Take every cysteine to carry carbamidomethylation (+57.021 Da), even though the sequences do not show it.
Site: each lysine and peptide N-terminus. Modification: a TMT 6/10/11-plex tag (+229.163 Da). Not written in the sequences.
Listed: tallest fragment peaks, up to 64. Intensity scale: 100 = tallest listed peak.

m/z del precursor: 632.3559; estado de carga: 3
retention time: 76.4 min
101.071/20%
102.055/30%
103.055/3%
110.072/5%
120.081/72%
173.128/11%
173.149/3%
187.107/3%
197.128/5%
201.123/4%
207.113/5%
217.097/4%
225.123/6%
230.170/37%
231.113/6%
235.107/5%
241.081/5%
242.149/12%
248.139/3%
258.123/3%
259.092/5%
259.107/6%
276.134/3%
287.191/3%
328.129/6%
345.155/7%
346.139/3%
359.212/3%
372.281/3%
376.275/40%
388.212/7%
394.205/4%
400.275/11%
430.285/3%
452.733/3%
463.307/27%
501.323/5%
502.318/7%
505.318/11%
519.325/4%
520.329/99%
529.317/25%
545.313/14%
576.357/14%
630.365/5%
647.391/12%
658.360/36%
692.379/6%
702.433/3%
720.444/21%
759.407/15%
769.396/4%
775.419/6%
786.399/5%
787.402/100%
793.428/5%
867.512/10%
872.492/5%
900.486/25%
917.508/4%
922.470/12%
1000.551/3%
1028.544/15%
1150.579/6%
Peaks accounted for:
376.275	y1 +K
463.307	y2 +S
520.329	y3 +G
720.444	y5 +SL
867.512	y6 +F
287.191	b1 +G
400.275	b2 +L
529.317	b3 +E
658.360	b4 +E
787.402	b5 +E
900.486	b6 +L
1028.544	b7 +Q
502.318	y3-H2O
702.433	y5-H2O
769.396	b5-H2O
372.281	a2
501.323	a3
630.365	a4
759.407	a5
872.492	a6
1000.551	a7
173.128	SL-CO internal
201.123	SL internal
207.113	FS-CO internal
217.097	FS-H2O internal
235.107	FS internal
241.081	EE-H2O internal
242.149	LQ internal
248.139	QF-CO internal
259.092	EE internal
276.134	QF internal
101.071	imm Q
102.055	imm E
120.081	imm F
230.170	intact tag
Hits:
#1 GLEEELQFSLGSK, probability 99%
Modifications: only the fixed ones
Calculated monoisotopic mass: 1894.0453 Da
Precursor error: +0.3 ppm
Share of listed intensity explained: 80%
Bond coverage: 11 of 12
Measured neutral mass: 1894.046 Da
Residues whose order the peaks leave open: S9-L10
Likely also present: SLDFTELDVAAEK/3 at m/z 632.68, with b2 430.285, y2 505.318, b3 545.313, y3 576.357, y4 647.391, b4 692.379, b5 793.428, b6 922.470, b8 1150.579

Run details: The sample was taken from Homo sapiens. Cross-sectional case-control study comparing the corneal stroma proteome of eyes with low versus high myopia, using lenticules removed during small incision lenticule extraction surgery. Nine eyes per group were pooled into three mixtures per group, labelled with TMT and analysed together in one multiplex split into fractions; key proteins were validated by PRM. Sample details: run type: fraction series; material: corneal stroma tissue (surgical lenticule); clinical group: myopia; tmt channels: low myopia (3 pools) and high myopia (3 pools); fraction: fraction 5. For digestion, trypsin was used. Mass spectrometer Q Exactive, fragmentation HCD.